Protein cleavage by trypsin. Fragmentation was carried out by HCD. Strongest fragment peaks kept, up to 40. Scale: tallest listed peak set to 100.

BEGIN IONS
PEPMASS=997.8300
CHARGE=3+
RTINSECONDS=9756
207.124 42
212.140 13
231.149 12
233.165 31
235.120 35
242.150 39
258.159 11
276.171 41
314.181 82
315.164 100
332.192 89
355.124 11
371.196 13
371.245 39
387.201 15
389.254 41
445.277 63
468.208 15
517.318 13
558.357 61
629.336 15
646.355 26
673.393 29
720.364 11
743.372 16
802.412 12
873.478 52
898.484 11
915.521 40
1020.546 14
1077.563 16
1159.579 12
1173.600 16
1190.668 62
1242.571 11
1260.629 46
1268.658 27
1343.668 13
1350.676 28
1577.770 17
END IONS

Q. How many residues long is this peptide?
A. Its length is 25 residues.

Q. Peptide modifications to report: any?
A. Yes - carbamidomethylation on C11 and oxidation on M14.

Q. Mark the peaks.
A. 332.192 -> y3, 445.277 -> y4, 558.357 -> y5, 673.393 -> y6, 915.521 -> y8, 1159.579 -> y10, 1260.629 -> y11, 276.171 -> b2, 389.254 -> b3, 517.318 -> b4, 646.355 -> b5, 873.478 -> b7, 1020.546 -> b8, 1077.563 -> b9, 1190.668 -> b10, 1350.676 -> b11, 314.181 -> y3-H2O, 315.164 -> y3-NH3, 898.484 -> y8-NH3, 1343.668 -> y12-CH4SO, 258.159 -> b2-H2O, 371.245 -> b3-H2O, 629.336 -> b5-NH3, 743.372 -> b6-NH3, 207.124 -> internal PH-CO, 235.120 -> internal PH, 242.150 -> internal IQ

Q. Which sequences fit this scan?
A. KFIQENIFGIC(+57.02)PHM(+15.99)TEDNKDLIQGK (prob. 99%)

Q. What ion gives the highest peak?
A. The peak at m/z 315.164 is y3-NH3: the last 3 residues (QGK), charge 1+ after loss of ammonia.

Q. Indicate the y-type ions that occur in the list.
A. y3, y4, y5, y6, y8, y10 and y11.

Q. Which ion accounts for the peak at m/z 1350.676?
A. Ion: b11. m/z: 1350.676. Corresponds to the first 11 residues (KFIQENIFGIC), charge 1+.